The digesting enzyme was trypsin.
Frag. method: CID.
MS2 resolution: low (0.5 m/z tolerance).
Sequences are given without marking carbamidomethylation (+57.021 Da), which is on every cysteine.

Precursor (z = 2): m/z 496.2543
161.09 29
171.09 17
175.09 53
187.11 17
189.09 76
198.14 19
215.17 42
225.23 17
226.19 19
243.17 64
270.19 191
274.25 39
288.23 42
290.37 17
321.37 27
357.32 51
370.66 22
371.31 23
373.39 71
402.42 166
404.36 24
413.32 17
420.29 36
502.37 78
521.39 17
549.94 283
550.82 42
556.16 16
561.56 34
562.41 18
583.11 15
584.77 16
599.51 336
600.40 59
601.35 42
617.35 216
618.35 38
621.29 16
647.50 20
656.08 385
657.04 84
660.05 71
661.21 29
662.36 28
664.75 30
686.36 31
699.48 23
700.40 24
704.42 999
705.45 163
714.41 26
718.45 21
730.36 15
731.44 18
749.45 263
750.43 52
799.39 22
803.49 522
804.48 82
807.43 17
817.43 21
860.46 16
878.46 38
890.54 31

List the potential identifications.
TSVSDEVVR, probability 99%

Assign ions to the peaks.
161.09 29 a2
171.09 17 none
175.09 53 y1
187.11 17 none
189.09 76 b2
198.14 19 none
215.17 42 none
225.23 17 none
226.19 19 none
243.17 64 none
270.19 191 b3-H2O
274.25 39 y2
288.23 42 b3
290.37 17 none
321.37 27 none
357.32 51 b4-H2O
370.66 22 none
371.31 23 none
373.39 71 y3
402.42 166 y7++
404.36 24 none
413.32 17 none
420.29 36 none
502.37 78 y4
521.39 17 none
549.94 283 none
550.82 42 none
556.16 16 none
561.56 34 none
562.41 18 none
583.11 15 none
584.77 16 none
599.51 336 none
600.40 59 none
601.35 42 none
617.35 216 y5
618.35 38 y5 isotope
621.29 16 none
647.50 20 none
656.08 385 none
657.04 84 none
660.05 71 none
661.21 29 none
662.36 28 none
664.75 30 none
686.36 31 y6-H2O
699.48 23 none
700.40 24 b7-H2O
704.42 999 y6
705.45 163 y6 isotope
714.41 26 none
718.45 21 b7
730.36 15 none
731.44 18 none
749.45 263 none
750.43 52 none
799.39 22 b8-H2O
803.49 522 y7
804.48 82 y7 isotope
807.43 17 none
817.43 21 b8
860.46 16 none
878.46 38 none
890.54 31 y8

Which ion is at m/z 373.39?
Peak at m/z 373.39, assigned y3: the last 3 residues (VVR), charge 1+.

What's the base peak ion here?
The ion y6 accounts for m/z 704.42: the last 6 residues (SDEVVR), charge 1+.